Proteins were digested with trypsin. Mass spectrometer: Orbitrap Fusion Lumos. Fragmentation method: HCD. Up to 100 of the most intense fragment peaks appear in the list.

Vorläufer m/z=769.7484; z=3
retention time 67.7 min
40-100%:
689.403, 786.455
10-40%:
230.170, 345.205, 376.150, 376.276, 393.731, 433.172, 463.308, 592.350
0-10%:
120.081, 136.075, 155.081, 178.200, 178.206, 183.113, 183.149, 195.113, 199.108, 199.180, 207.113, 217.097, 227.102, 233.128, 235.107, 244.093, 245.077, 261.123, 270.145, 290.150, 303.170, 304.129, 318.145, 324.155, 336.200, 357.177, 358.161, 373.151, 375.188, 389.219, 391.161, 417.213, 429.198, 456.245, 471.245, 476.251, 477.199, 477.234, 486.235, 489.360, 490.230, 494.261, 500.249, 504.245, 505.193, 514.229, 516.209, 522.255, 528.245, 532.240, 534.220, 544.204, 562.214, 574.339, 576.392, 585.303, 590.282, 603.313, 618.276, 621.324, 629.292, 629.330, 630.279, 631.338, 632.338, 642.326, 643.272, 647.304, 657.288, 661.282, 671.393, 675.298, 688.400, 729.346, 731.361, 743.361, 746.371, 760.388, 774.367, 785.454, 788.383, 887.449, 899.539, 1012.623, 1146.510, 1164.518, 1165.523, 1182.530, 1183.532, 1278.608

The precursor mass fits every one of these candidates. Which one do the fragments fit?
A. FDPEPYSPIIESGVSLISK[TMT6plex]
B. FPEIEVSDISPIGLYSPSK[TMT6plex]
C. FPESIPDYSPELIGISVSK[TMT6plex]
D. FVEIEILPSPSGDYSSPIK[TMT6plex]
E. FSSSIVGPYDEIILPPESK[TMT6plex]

Option E, FSSSIVGPYDEIILPPESK[TMT6plex].

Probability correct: 99%
Marked peaks: 120.081 is Imm-F, 136.075 is Imm-Y, 155.081 is int GP, 195.113 is int PP, 199.108 is int PE-CO, 207.113 is a2, 217.097 is b2-H2O, 227.102 is int PE, 230.170 is tag ion, 233.128 is int PY-CO, 235.107 is b2, 245.077 is int DE, 261.123 is int PY, 304.129 is b3-H2O, 318.145 is int GPY, 324.155 is int PPE, 336.200 is y4-H2O^2, 345.205 is y4^2, 358.161 is int DEI, 375.188 is int SSSI, 376.150 is int PYD, 376.276 is y1, 391.161 is b4-H2O, 393.731 is y5^2, 417.213 is int VGPY, 433.172 is int GPYD, 463.308 is y2, 471.245 is int DEII, 494.261 is a5, 504.245 is b5-H2O, 505.193 is int PYDE, 522.255 is b5, 574.339 is y3-H2O, 592.350 is y3, 603.313 is b6-H2O, 618.276 is int PYDEI, 621.324 is b6, 671.393 is y4-H2O, 689.403 is y4, 731.361 is int PYDEII, 786.455 is y5, 899.539 is y6, 1012.623 is y7, 1164.518 is b11-H2O, 1182.530 is b11, 1183.532 is b11 isotope